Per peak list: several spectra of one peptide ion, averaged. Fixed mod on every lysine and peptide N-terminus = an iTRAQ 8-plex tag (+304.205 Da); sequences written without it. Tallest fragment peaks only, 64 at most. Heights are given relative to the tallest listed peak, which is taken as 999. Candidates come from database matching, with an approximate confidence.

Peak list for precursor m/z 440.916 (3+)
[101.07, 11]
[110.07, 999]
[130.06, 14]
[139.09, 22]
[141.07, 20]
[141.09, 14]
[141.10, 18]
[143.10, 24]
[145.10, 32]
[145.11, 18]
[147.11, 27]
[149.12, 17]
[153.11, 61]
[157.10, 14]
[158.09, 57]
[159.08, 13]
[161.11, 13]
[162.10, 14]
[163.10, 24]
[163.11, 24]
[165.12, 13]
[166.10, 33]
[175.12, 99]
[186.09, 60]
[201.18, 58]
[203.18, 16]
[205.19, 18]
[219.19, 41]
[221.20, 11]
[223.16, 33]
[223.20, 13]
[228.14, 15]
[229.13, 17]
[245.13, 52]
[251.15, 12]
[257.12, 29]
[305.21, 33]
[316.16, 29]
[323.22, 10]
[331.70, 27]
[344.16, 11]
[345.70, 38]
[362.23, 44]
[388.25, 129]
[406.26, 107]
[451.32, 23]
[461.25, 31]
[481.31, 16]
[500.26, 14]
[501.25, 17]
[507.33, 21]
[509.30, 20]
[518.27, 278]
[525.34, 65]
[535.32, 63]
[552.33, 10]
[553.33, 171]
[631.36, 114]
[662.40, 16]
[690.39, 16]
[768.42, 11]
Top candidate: TFHIGGAASR
Probability correct: 99%
Modifications: only the fixed ones
Chemical formula: C51[13C]7H93N18[15N]O16
Theoretical neutral mass: 1319.7253 Da
Explained intensity: 73%
Protein: DNA-directed RNA polymerase subunit beta' (rpoC, P0A8T7)
Position in protein: 934-943
Ion assignments: 110.07 immonium H, 141.07 internal AS-H2O, 158.09 y1-NH3, 159.08 internal AS, 175.12 y1, 186.09 internal GGA, 223.16 internal HI-CO, 228.14 internal IGG, 245.13 y2-NH3, 251.15 internal HI, 257.12 internal GGAA, 305.21 intact tag, 316.16 y3-NH3, 345.70 b3 2+, 406.26 b1, 461.25 y5, 500.26 y6-H2O, 501.25 y6-NH3, 518.27 y6, 525.34 a2, 535.32 b2-H2O, 553.33 b2, 631.36 y7, 662.40 a3, 690.39 b3, 768.42 y8

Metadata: Origin (species): Escherichia coli. Fragmentation: HCD.